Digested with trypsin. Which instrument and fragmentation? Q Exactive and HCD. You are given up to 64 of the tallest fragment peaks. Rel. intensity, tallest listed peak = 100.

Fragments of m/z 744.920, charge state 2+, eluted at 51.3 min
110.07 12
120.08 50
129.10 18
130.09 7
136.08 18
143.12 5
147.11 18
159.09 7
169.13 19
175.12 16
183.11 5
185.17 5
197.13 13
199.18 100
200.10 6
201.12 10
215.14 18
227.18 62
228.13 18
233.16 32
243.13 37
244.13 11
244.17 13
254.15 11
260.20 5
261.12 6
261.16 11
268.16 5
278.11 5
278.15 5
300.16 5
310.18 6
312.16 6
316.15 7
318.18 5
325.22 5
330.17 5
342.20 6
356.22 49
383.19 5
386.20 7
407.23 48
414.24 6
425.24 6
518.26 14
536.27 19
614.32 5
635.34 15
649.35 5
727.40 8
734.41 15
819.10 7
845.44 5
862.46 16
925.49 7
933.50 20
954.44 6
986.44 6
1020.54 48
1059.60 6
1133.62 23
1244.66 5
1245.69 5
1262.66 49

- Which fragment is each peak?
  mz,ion
147.11,y1 +K
310.18,y2 +Y
407.23,y3 +P
536.27,y4 +E
635.34,y5 +V
734.41,y6 +V
862.46,y7 +Q
933.50,y8 +A
1020.54,y9 +S
1133.62,y10 +L
1262.66,y11 +E
227.18,b2 +II
356.22,b3 +E
129.10,y1-18
130.09,y1-17
518.26,y4-18
845.44,y7-17
1244.66,y11-18
199.18,a2
183.11,internal-LS-18
200.10,internal-AQ
201.12,internal-LS
215.14,internal-IE-28
228.13,internal-QV
243.13,internal-IE
261.12,internal-PY
312.16,internal-ELS-18
330.17,internal-ELS
386.20,internal-SAQV
425.24,internal-VVEP
136.08,Imm-Y

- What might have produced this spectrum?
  {"IIELSAQVVEPYK": "99%"}

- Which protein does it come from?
  Uncharacterized protein (PSYICH_LOCUS11565, A0A9P0CYJ9), residues 784 to 796.

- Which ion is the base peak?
  Identity of m/z 199.18: a2 - the first 2 residues (II), charge 1+, minus CO.

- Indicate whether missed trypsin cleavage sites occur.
  It has none.

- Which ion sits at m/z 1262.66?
  Identity of m/z 1262.66: y11 - the last 11 residues (ELSAQVVEPYK), charge 1+.